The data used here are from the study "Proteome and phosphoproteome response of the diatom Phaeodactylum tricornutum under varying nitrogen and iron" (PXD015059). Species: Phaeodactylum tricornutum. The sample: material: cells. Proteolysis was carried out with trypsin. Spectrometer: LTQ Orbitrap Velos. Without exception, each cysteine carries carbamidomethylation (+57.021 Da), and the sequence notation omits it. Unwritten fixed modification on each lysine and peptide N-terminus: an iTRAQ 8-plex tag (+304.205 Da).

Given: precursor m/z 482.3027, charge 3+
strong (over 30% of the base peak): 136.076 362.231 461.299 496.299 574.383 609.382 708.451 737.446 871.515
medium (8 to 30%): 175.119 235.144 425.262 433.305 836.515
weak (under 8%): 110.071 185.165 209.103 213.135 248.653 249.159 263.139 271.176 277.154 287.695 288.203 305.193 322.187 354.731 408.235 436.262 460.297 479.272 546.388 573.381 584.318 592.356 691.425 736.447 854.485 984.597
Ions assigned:
  110.071 H immonium
  136.076 Y immonium
  175.119 y1
  209.103 internal AH
  213.135 y3^2
  235.144 internal YV-CO
  248.653 y4^2
  249.159 internal IY-CO
  263.139 internal YV
  271.176 y2-NH3
  277.154 internal IY
  288.203 y2
  305.193 y5^2
  322.187 internal IAH
  354.731 y6^2
  362.231 b1
  408.235 y3-NH3
  425.262 y3
  433.305 a2
  436.262 y7^2
  461.299 b2
  479.272 y4-NH3
  496.299 y4
  546.388 a3
  574.383 b3
  592.356 y5-NH3
  609.382 y5
  691.425 y6-NH3
  708.451 y6
  737.446 b4
  836.515 b5
  854.485 y7-NH3
  871.515 y7
  984.597 y8
Peptide matches:
1. GVIYVIAHIR - firm
Modifications: only the fixed ones | Molecular formula: C61[13C]7H113N18[15N]O15 | Calculated monoisotopic mass: 1443.8869 Da | Intensity explained: 97% | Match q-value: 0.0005 | Neutral mass: 1443.886 Da | Stretches of unproven order: none